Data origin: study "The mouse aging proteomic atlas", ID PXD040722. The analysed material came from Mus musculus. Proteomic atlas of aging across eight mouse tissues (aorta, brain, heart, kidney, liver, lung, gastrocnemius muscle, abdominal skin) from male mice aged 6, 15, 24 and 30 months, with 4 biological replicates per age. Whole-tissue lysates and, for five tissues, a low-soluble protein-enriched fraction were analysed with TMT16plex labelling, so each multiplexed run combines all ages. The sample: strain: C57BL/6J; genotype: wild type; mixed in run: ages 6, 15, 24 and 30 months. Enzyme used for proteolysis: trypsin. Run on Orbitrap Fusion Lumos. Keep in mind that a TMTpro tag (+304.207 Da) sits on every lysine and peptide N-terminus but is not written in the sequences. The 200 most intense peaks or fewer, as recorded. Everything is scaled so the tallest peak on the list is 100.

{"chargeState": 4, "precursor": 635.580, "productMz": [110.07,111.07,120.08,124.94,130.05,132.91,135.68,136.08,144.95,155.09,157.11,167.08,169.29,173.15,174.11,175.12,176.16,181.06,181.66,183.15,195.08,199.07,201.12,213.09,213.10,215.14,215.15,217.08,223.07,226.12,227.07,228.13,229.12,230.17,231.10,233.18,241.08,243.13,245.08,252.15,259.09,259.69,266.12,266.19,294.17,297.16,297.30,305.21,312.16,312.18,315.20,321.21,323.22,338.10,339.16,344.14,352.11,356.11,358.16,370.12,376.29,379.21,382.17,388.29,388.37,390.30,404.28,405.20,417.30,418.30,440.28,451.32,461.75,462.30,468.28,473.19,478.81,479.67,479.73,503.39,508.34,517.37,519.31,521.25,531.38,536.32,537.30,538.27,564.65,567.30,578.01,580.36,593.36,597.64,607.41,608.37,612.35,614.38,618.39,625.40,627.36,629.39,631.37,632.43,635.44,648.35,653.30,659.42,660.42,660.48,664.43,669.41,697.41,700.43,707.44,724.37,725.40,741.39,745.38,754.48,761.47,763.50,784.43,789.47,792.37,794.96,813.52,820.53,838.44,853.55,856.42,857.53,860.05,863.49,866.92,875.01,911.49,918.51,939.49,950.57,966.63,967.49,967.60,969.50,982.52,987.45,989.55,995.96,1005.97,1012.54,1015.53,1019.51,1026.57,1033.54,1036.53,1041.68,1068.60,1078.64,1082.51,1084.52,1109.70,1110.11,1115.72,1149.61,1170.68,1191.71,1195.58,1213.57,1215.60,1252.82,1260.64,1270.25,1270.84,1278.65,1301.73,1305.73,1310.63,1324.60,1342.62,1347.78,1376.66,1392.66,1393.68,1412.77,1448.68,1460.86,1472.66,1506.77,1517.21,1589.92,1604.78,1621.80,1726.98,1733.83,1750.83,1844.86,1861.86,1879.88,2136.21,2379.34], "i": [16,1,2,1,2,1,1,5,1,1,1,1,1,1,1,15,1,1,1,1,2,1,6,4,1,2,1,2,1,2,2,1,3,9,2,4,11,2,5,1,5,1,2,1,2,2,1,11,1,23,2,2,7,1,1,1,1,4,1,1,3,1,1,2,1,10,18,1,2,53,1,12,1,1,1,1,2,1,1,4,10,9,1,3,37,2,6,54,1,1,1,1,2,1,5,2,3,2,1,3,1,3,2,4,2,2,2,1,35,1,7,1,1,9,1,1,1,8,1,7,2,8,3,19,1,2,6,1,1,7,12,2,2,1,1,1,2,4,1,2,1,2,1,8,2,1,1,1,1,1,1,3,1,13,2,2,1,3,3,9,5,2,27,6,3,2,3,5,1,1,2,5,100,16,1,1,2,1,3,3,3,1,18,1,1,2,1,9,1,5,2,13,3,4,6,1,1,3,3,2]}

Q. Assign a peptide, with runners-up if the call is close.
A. LLEEEDLDELNIRDPEHR, 0.99

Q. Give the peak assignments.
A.
110.07	Imm-H
111.07	Imm-H isotope
157.11	y1-H2O
175.12	y1
201.12	internal DL-CO
213.09	internal DP
215.14	internal LE-CO
217.08	internal ED-CO
227.07	internal ED-H2O
228.13	internal LN
229.12	internal DL
231.10	internal EE-CO
241.08	internal EE-H2O
243.13	internal LE
245.08	internal ED
259.09	internal EE
294.17	y2-H2O
305.21	tag ion
312.18	y2
344.14	internal DLD
358.16	internal EDL
390.30	a1
405.20	y6(2+)
418.30	b1
461.75	y7(2+)
473.19	internal EDLD
503.39	a2
521.25	y4-NH3
531.38	b2
538.27	y4
632.43	a3
653.30	y5
660.42	b3
745.38	y12-NH3(2+)
761.47	a4
789.47	b4
792.37	y6-NH3
866.92	y14-H2O(2+)
918.51	b5
995.96	y16-H2O(2+)
1015.53	b6-H2O
1019.51	y8-NH3
1033.54	b6
1036.53	y8
1149.61	y9
1260.64	y10-H2O
1278.65	y10
1376.66	y11-NH3
1393.68	y11
1506.77	y12
1621.80	y13
1750.83	y14
1861.86	y15-H2O
1879.88	y15

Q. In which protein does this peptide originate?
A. SAM and SH3 domain-containing protein 1 (Sash1, P59808), residues 660 to 677.

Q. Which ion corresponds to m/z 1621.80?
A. The ion observed at m/z 1621.80 is y13. It represents the last 13 residues (DLDELNIRDPEHR), charge 1+.

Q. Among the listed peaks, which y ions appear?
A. y1, y2, y4, y5, y6, y7, y8, y9, y10, y11, y12, y13, y14 and y15.